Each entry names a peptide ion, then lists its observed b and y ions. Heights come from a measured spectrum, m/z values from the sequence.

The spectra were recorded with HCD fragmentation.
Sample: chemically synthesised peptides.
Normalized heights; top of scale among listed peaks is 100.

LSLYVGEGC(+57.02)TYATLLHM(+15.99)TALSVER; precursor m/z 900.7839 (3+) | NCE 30
<peaks>
• 175.12 26 <y1+>
• 201.12 24 <b2+>
• 314.21 17 <b3+>
• 477.27 15 <b4+>
• 490.26 9 <y4+>
• 674.38 9 <y6+>
• 775.43 22 <y7+>
• 810.92 6 <y14++>
• 861.45 16 <y15++>
• 922.47 19 <y8+>
• 969.97 34 <y17++>
• 1034.50 16 <y18++>
• 1059.53 31 <y9+>
• 1063.01 100 <y19++>
• 1112.54 41 <y20++>
• 1172.61 18 <y10+>
• 1194.07 16 <y21++>
</peaks>

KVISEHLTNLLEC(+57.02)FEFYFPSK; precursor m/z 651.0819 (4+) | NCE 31
<peaks>
• 147.11 10 <y1+>
• 228.17 2 <b2+>
• 234.14 10 <y2+>
• 321.17 1 <y5++>
• 331.20 100 <y3+>
• 341.25 3 <b3+>
• 394.70 6 <y6++>
• 416.92 3 <b11+++>
• 454.76 2 <b8++>
• 459.93 4 <b12+++>
• 478.27 43 <y4+>
• 511.79 39 <b9++>
• 532.76 2 <y8++>
• 557.33 3 <b5+>
• 568.33 95 <b10++>
• 605.31 1 <b15+++>
• 612.77 5 <y9++>
• 624.87 50 <b11++>
• 641.33 43 <y5+>
• 689.39 52 <b12++>
• 694.39 3 <b6+>
• 769.41 33 <b13++>
• 788.40 61 <y6+>
• 807.47 5 <b7+>
• 842.94 8 <b14++>
• 907.46 16 <b15++>
• 917.44 39 <y7+>
• 981.00 4 <b16++>
• 1022.56 4 <b9+>
• 1064.51 13 <y8+>
• 1135.65 6 <b10+>
• 1224.54 3 <y9+>
• 1248.73 3 <b11+>
• 1353.58 2 <y10+>
• 1377.77 4 <b12+>
</peaks>

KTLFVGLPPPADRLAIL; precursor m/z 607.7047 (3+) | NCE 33
<peaks>
• 132.10 13 <y1+>
• 230.15 1 <b2+>
• 245.19 8 <y2+>
• 295.19 1 <b5++>
• 323.70 3 <b6++>
• 343.23 2 <b3+>
• 380.24 3 <b7++>
• 386.24 1 <y7++>
• 428.77 3 <b8++>
• 434.77 16 <y8++>
• 477.29 1 <b9++>
• 483.29 83 <y9++>
• 490.30 4 <b4+>
• 531.82 100 <y10++>
• 585.41 5 <y5+>
• 589.37 5 <b5+>
• 646.39 31 <b6+>
• 696.90 1 <b13++>
• 700.44 3 <y6+>
• 753.45 1 <b14++>
• 759.48 73 <b7+>
• 771.47 8 <y7+>
• 788.96 4 <b15++>
• 845.51 1 <b16++>
• 856.53 3 <b8+>
• 868.53 67 <y8+>
• 965.58 42 <y9+>
• 1062.63 9 <y10+>
</peaks>

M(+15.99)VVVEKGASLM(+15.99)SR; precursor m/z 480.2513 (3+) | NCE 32
<peaks>
• 175.12 29 <y1+>
• 247.11 24 <b2+>
• 261.64 2 <y4++>
• 262.15 11 <y2+>
• 305.15 4 <y5++>
• 346.18 25 <b3+>
• 409.19 15 <y3+>
• 433.23 52 <y8++>
• 497.75 23 <y9++>
• 515.78 8 <b10++>
• 522.27 20 <y4+>
• 547.29 51 <y10++>
• 574.29 5 <b5+>
• 596.82 58 <y11++>
• 609.30 51 <y5+>
• 632.82 19 <b12++>
• 680.34 24 <y6+>
• 737.36 100 <y7+>
• 830.44 5 <b8+>
• 865.46 19 <y8+>
• 994.50 15 <y9+>
</peaks>

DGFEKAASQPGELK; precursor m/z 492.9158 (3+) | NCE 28
<peaks>
• 147.11 18 <y1+>
• 173.06 7 <b2+>
• 260.20 11 <y2+>
• 272.16 26 <y5++>
• 320.12 5 <b3+>
• 415.22 1 <y8++>
• 446.26 6 <y4+>
• 449.17 4 <b4+>
• 467.72 2 <b9++>
• 514.79 6 <y10++>
• 543.31 100 <y5+>
• 577.26 2 <b5+>
• 579.31 11 <y11++>
• 648.30 5 <b6+>
• 652.85 8 <y12++>
• 681.36 3 <y13++>
• 719.34 12 <b7+>
• 758.40 4 <y7+>
• 806.37 7 <b8+>
• 900.48 3 <y9+>
• 934.43 3 <b9+>
</peaks>

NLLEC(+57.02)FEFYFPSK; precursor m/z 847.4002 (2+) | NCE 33
<peaks>
• 147.11 18 <y1+>
• 228.13 43 <b2+>
• 234.14 12 <y2+>
• 331.20 100 <y3+>
• 341.22 28 <b3+>
• 478.27 41 <y4+>
• 788.40 11 <y6+>
• 917.44 19 <y7+>
• 1224.54 15 <y9+>
• 1353.58 17 <y10+>
</peaks>

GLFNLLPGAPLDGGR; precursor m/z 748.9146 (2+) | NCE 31
<peaks>
• 175.12 4 <y1+>
• 289.16 15 <y3+>
• 318.18 2 <b3+>
• 404.19 4 <y4+>
• 420.22 3 <y9++>
• 432.22 4 <b4+>
• 476.76 1 <y10++>
• 545.31 9 <b5+>
• 614.33 7 <y6+>
• 658.39 6 <b6+>
• 663.86 4 <y13++>
• 742.38 4 <y8+>
• 839.44 100 <y9+>
• 952.52 16 <y10+>
• 1065.61 3 <y11+>
</peaks>

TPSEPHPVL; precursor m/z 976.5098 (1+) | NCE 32
<peaks>
• 199.11 11 <b2+>
• 231.17 6 <y2+>
• 286.14 7 <b3+>
• 328.22 94 <y3+>
• 415.18 40 <b4+>
• 465.28 22 <y4+>
• 512.24 11 <b5+>
• 562.33 85 <y5+>
• 649.29 100 <b6+>
• 746.35 17 <b7+>
• 778.41 16 <y7+>
• 845.42 31 <b8+>
• 875.46 10 <y8+>
</peaks>

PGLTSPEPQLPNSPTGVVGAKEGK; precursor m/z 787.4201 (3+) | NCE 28
<peaks>
• 147.11 6 <y1+>
• 155.08 25 <b2+>
• 204.13 15 <y2+>
• 268.17 27 <b3+>
• 369.21 13 <b4+>
• 456.25 28 <b5+>
• 521.80 32 <y11++>
• 565.31 22 <y12++>
• 589.33 32 <y6+>
• 670.86 100 <y14++>
• 682.34 58 <b7+>
• 688.40 27 <y7+>
• 727.40 20 <y15++>
• 779.39 11 <b8+>
• 839.96 36 <y17++>
• 844.49 15 <y9+>
• 907.45 45 <b9+>
• 945.54 13 <y10+>
• 953.01 37 <y19++>
• 996.52 24 <y20++>
• 1020.54 58 <b10+>
• 1042.59 52 <y11+>
• 1047.05 13 <y21++>
• 1129.62 14 <y12+>
• 1243.66 11 <y13+>
• 1318.66 12 <b13+>
• 1340.72 52 <y14+>
</peaks>

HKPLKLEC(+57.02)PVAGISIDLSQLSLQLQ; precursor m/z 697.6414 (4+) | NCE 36
<peaks>
• 147.08 100 <y1+>
• 260.16 58 <y2+>
• 266.16 57 <b2+>
• 388.22 8 <y3+>
• 425.24 7 <b11+++>
• 444.25 3 <b12+++>
• 476.30 3 <b4+>
• 501.30 4 <y4+>
• 503.78 5 <b8++>
• 510.95 9 <b14+++>
• 552.31 7 <b9++>
• 586.99 3 <b16+++>
• 588.34 7 <y5+>
• 601.84 18 <b10++>
• 604.39 1 <b5+>
• 637.36 24 <b11++>
• 653.70 3 <b18+++>
• 665.87 53 <b12++>
• 701.42 2 <y6+>
• 722.41 49 <b13++>
• 765.93 30 <b14++>
• 822.47 8 <b15++>
• 829.48 2 <y7+>
• 846.52 4 <b7+>
• 879.98 48 <b16++>
• 936.52 10 <b17++>
• 980.04 5 <b18++>
• 1006.55 7 <b8+>
• 1044.07 5 <b19++>
• 1202.67 4 <b10+>
• 1273.71 4 <b11+>
• 1443.81 2 <b13+>
</peaks>

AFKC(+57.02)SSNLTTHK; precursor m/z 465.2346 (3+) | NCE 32
<peaks>
• 147.11 16 <y1+>
• 193.11 1 <y3++>
• 219.11 18 <b2+>
• 243.64 7 <y4++>
• 284.17 50 <y2+>
• 297.64 1 <b5++>
• 300.18 7 <y5++>
• 341.15 3 <b6++>
• 347.21 3 <b3+>
• 357.20 2 <y6++>
• 385.22 40 <y3+>
• 400.72 2 <y7++>
• 444.23 3 <y8++>
• 454.72 2 <b8++>
• 486.27 100 <y4+>
• 507.24 14 <b4+>
• 524.25 19 <y9++>
• 588.30 45 <y10++>
• 594.27 7 <b5+>
• 599.35 39 <y5+>
• 624.30 1 <b11++>
• 661.83 13 <y11++>
• 681.30 8 <b6+>
• 713.39 16 <y6+>
• 795.35 18 <b7+>
• 800.43 7 <y7+>
• 887.46 12 <y8+>
• 908.43 1 <b8+>
• 1047.49 18 <y9+>
</peaks>

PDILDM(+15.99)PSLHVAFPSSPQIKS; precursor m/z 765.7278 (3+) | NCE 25
<peaks>
• 213.09 93 <b2+>
• 234.14 38 <y2+>
• 326.17 72 <b3+>
• 347.23 12 <y3+>
• 422.23 13 <y8++>
• 439.26 23 <b4+>
• 554.28 46 <b5+>
• 568.28 74 <b10++>
• 572.34 32 <y5+>
• 617.81 65 <b11++>
• 653.33 96 <b12++>
• 659.37 20 <y6+>
• 726.86 56 <b13++>
• 746.40 16 <y7+>
• 797.93 41 <y15++>
• 843.46 100 <y8+>
• 862.42 29 <b16++>
• 871.45 48 <y16++>
• 910.95 14 <b17++>
• 928.96 53 <y17++>
• 974.98 31 <b18++>
• 985.51 61 <y18++>
• 990.53 62 <y9+>
• 998.49 20 <b9+>
• 1042.05 54 <y19++>
• 1061.56 57 <y10+>
• 1099.56 34 <y20++>
• 1160.63 25 <y11+>
• 1297.69 16 <y12+>
• 1452.72 14 <b13+>
</peaks>

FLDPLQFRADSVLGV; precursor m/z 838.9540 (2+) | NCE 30
<peaks>
• 118.09 17 <y1+>
• 175.11 61 <y2+>
• 261.16 76 <b2+>
• 288.19 68 <y3+>
• 376.19 93 <b3+>
• 387.26 2 <y4+>
• 473.24 8 <b4+>
• 474.29 2 <y5+>
• 546.30 2 <y10++>
• 586.32 9 <b5+>
• 602.31 7 <b10++>
• 645.83 32 <b11++>
• 651.36 21 <y12++>
• 695.36 22 <b12++>
• 714.38 12 <b6+>
• 751.90 6 <b13++>
• 780.41 4 <b14++>
• 816.46 17 <y8+>
• 861.45 4 <b7+>
• 963.53 38 <y9+>
• 1017.55 8 <b8+>
• 1088.59 4 <b9+>
• 1091.58 29 <y10+>
• 1203.62 13 <b10+>
• 1204.67 16 <y11+>
• 1290.65 24 <b11+>
• 1301.72 100 <y12+>
• 1389.72 72 <b12+>
• 1416.75 48 <y13+>
• 1502.80 12 <b13+>
• 1559.82 3 <b14+>
</peaks>

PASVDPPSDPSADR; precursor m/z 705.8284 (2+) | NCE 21
<peaks>
• 169.10 6 <b2+>
• 175.12 2 <y1+>
• 256.13 7 <b3+>
• 355.20 11 <b4+>
• 470.22 100 <b5+>
• 471.22 30 <y9++>
• 528.73 1 <y10++>
• 545.27 23 <y5+>
• 567.28 2 <b6+>
• 621.78 3 <y12++>
• 657.30 2 <y13++>
• 660.29 1 <y6+>
• 747.33 1 <y7+>
• 844.38 5 <y8+>
• 866.39 13 <b9+>
• 941.43 90 <y9+>
• 1056.46 14 <y10+>
• 1155.53 3 <y11+>
• 1236.54 1 <b13+>
• 1242.56 4 <y12+>
</peaks>